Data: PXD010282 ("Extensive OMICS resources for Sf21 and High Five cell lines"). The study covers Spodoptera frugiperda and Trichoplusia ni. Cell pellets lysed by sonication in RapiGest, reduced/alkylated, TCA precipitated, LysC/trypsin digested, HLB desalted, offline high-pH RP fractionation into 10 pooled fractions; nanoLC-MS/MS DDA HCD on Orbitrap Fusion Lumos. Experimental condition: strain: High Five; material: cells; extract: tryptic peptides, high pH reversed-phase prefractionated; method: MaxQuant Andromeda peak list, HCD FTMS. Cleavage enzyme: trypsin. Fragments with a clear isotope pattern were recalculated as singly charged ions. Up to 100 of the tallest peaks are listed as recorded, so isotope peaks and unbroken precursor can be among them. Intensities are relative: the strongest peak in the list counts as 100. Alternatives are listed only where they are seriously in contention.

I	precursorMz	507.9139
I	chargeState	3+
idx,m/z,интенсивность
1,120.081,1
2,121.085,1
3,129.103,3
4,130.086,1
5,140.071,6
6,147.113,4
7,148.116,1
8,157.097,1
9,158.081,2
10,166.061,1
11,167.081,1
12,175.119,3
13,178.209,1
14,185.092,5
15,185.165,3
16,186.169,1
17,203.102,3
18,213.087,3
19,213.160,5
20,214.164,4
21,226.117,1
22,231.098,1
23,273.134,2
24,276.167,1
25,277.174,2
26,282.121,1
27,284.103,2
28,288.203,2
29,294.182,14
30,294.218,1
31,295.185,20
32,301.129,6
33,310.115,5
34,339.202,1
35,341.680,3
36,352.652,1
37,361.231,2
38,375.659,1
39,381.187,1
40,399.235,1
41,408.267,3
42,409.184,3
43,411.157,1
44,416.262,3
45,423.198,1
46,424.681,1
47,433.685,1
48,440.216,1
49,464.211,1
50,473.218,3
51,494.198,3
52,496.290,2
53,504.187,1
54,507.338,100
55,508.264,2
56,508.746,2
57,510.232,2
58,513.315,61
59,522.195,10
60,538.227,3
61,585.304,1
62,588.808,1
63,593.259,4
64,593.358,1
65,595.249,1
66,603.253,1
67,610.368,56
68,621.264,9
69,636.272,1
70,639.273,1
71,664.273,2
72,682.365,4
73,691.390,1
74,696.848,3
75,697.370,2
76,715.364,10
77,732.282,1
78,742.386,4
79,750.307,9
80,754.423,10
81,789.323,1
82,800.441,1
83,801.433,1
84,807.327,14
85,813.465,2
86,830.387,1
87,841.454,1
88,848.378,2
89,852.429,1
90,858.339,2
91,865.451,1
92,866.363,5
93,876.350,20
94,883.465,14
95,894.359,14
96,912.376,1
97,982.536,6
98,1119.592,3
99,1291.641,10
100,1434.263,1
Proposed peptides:
- ETN[Deamidated]GHVEGSPPQLR (99%)
Molecular formula: C63H100N20O24
Precursor error: -1.4 ppm
Intensity explained: 48%
Measured neutral mass: 1520.720 Da
Interpreted peaks:
157.097,int(SP-28)
167.081,int(SP-18)
175.119,y1
185.092,int(SP)
203.102,a2
213.087,b2-18
226.117,int(PQ)
231.098,b2
288.203,y2
310.115,int(N[Deamidated]GH)
339.202,int(PQL)
375.659,b7-18^2
399.235,y3-17
409.184,int(N[Deamidated]GHV)
416.262,y3
423.198,int(GHVE)
496.290,y4-17
513.315,y4
522.195,b5-18
588.808,y11^2
610.368,y5
621.264,b6-18
639.273,b6
696.848,y13^2
750.307,b7-18
754.423,y7
807.327,b8-18
865.451,y8-18
883.465,y8
894.359,b9-18
912.376,b9
982.536,y9
1119.592,y10
1291.641,y12